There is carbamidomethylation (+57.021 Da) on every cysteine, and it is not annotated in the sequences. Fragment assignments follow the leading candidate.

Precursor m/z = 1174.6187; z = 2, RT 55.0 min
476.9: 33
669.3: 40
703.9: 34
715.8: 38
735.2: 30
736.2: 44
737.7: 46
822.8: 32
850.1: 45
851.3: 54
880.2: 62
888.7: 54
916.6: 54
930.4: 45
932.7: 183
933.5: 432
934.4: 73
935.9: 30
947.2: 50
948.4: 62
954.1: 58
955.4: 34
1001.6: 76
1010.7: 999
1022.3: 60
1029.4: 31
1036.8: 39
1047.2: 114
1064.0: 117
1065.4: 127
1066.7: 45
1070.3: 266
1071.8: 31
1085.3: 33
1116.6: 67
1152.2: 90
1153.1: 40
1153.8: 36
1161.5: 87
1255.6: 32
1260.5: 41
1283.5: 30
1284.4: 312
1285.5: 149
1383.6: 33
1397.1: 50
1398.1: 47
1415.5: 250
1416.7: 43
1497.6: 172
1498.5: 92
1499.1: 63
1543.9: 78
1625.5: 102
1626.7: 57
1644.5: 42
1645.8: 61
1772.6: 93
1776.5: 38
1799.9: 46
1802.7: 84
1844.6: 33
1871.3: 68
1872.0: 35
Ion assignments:
y5+ 476.9
y9+ 933.5
y10+ 1070.3
y12+ 1284.4
y13+ 1383.6
y14+ 1497.6
y15+ 1644.5
y15++ 822.8
y18++ 1010.7
b7+ 851.3
b12+ 1415.5
b14+ 1625.5
b15+ 1772.6
b8-H2O+ 947.2
b8-NH3+ 948.4
b9-NH3+ 1047.2
b11-H2O+ 1260.5
y9+ isotope 934.4
y12+ isotope 1285.5
y14+ isotope 1498.5
Peptide candidates: {"TNIPFMFNVITHPIFVSGDAK": "very high"}
Chemical formula: C110H166N26O29S; Monoisotopic mass: 2347.2035 Da; Error: +8.2 ppm; Explained intensity: 58%; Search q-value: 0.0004; Protein: Pyruvate carboxylase (C8U37_10548, A0A2T5IMW3); Protein's organism: Trichococcus patagoniensis; Observed mass: 2347.223 Da; Order not shown by the fragments: T1-I3, P4-M6, I10-T11, P13-I14, S17-K21

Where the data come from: Material from Trichococcus patagoniensis was analysed. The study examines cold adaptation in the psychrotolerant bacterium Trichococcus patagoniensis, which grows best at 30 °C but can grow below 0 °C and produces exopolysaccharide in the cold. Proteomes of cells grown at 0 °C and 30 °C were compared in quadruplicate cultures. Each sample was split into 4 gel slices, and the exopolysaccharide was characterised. Conditions of this sample: strain: DSM 18806T; material: cells; treatment: growth at 30 °C; extract: French press lysate, in-gel tryptic digest; fraction: gel slice a. Peptides were generated by digestion with trypsin. Instrument: LTQ Orbitrap (fragmentation by CID). Expect fragment mass errors of up to 0.5 m/z.